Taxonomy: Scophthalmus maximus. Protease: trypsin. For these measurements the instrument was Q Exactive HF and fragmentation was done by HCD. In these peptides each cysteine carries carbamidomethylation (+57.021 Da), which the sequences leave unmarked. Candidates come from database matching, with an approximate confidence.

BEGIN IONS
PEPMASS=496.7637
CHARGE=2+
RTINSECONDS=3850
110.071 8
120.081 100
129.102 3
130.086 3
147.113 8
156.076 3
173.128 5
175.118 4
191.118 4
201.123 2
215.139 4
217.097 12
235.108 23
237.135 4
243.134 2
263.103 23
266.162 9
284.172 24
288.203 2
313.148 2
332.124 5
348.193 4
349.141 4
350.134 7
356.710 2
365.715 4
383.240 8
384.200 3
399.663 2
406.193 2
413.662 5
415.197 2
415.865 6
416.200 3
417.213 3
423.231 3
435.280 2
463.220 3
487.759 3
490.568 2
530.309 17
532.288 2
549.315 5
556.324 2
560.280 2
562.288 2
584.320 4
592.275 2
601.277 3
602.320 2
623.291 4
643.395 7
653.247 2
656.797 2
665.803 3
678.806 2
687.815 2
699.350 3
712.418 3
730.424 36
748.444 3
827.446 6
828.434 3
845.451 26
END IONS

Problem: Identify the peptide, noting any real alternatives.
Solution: FDSLFVHK
Estimated probability: 0.99

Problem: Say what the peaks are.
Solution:
m/z 120.081: immonium F
m/z 730.424: y6
m/z 845.451: y7
m/z 284.172: y2
m/z 235.108: a2
m/z 263.103: b2
m/z 530.309: y4
m/z 266.162: y2-H2O
m/z 110.071: immonium H
m/z 147.113: y1
m/z 383.240: y3
m/z 350.134: b3
m/z 643.395: y5
m/z 827.446: y7-H2O
m/z 332.124: b3-H2O
m/z 173.128: internal SL-CO
m/z 237.135: internal VH
m/z 365.715: y6++
m/z 348.193: internal SLF
m/z 129.102: y1-H2O
m/z 487.759: parent-H2O++
m/z 712.418: y6-H2O
m/z 130.086: y1-NH3
m/z 384.200: internal FVH
m/z 423.231: y7++
m/z 463.220: b4
m/z 201.123: internal SL
m/z 356.710: y6-H2O++
m/z 592.275: b5-H2O

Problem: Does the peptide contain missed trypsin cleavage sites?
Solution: Zero missed sites.